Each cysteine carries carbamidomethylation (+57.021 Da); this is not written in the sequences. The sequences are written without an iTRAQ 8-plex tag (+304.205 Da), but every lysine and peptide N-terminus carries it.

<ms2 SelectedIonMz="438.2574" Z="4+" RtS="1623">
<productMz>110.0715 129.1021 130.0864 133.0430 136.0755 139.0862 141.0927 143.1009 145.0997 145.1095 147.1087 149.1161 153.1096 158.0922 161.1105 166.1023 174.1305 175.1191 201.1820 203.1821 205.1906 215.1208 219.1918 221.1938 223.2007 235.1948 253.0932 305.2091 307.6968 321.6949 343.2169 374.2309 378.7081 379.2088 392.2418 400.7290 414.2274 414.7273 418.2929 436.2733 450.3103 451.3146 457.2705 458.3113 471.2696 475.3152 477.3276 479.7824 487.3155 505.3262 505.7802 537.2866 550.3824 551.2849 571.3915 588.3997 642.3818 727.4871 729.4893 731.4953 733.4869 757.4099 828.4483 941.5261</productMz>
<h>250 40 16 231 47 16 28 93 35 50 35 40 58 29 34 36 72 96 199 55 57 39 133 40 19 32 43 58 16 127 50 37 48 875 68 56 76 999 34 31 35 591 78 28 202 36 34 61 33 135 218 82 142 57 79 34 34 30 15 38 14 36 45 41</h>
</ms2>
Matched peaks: 110.0715: Imm-H, 133.0430: Imm-C(cam), 253.0932: int HD, 305.2091: cleaved tag, 321.6949: b3(2+), 379.2088: b4(2+), 392.2418: b1, 414.7273: b5(2+), 451.3146: y1, 471.2696: b6(2+), 477.3276: a2, 487.3155: b2-H2O, 505.3262: b2, 550.3824: y2, 551.2849: b7(2+), 642.3818: b3, 757.4099: b4, 828.4483: b5, 941.5261: b6
Hits:
1. SLHDALCVVK (high)
Precursor error: -3.6 ppm; Bond coverage: 9 of 9; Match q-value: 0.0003; Neutral mass: 1749.000 Da

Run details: Proteolysis was carried out with trypsin. What were the spectra measured on? Q Exactive.